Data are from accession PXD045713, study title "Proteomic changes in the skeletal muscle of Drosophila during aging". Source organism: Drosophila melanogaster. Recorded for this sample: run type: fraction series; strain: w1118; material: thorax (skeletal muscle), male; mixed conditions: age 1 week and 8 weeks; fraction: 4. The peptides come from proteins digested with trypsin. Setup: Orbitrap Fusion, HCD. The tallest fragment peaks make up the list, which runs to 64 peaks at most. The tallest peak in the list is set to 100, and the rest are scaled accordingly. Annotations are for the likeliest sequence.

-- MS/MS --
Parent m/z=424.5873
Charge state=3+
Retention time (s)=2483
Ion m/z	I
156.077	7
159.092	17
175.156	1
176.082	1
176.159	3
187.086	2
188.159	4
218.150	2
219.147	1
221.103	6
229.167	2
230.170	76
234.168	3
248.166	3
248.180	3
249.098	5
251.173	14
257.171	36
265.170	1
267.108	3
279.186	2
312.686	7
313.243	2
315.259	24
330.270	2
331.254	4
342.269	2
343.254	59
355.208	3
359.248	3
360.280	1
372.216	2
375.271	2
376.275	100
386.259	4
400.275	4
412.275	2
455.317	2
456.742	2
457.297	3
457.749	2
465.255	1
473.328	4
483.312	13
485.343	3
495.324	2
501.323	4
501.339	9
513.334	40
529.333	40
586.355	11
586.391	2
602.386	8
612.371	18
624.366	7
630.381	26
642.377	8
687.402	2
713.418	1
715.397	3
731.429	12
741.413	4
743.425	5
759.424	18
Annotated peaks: 376.275 = y(1), 473.328 = y(2), 465.255 = y(6)++, 343.254 = b(1), 400.275 = b(2), 359.248 = y(1)-NH3, 455.317 = y(2)-H2O, 456.742 = y(6)-NH3++, 529.333 = b(3)-H2O, 315.259 = a(1), 230.170 = whole tag
Possible peptides:
  (+229.16)-LGFDHPK(+229.16): 0.90
Modified residues: a TMT 6/10/11-plex tag on the N-terminus and a TMT 6/10/11-plex tag on K7 | Chemical formula: C54[13C]8H96N12[15N]2O14 | Calculated monoisotopic mass: 1270.7440 Da | Error: -3.0 ppm | Matched intensity: 48% | Cleavages seen: 4 of 6 | Species: Drosophila melanogaster | Precursor neutral mass: 1270.740 Da